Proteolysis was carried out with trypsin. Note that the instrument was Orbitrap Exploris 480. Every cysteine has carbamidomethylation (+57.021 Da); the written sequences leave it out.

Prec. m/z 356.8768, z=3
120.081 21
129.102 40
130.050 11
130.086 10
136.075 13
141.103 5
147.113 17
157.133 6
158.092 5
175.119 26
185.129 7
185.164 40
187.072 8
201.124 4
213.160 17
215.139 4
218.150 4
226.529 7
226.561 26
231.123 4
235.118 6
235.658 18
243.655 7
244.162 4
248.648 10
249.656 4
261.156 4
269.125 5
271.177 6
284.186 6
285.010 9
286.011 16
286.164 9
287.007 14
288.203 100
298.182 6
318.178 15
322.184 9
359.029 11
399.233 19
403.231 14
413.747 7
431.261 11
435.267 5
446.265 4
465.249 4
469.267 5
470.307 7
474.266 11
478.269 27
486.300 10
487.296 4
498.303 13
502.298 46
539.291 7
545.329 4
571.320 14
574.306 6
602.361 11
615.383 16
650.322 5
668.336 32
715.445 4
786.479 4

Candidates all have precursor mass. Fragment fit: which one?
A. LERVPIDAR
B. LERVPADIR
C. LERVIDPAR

B; LERVPADIR. Matched ions (b and y): 10 for A, 12 for B and 8 for C.

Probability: 99%
Peak assignments: y1-NH3 158.09, y1 175.12, a2 215.14, b4²⁺ 249.66, y2-NH3 271.18, y5²⁺ 286.16, y2 288.20, b5²⁺ 298.18, b3 399.23, y3 403.23, y7²⁺ 413.75, y8-H2O²⁺ 469.27, a4 470.31, y4 474.27, y8²⁺ 478.27, b4 498.30, y5 571.32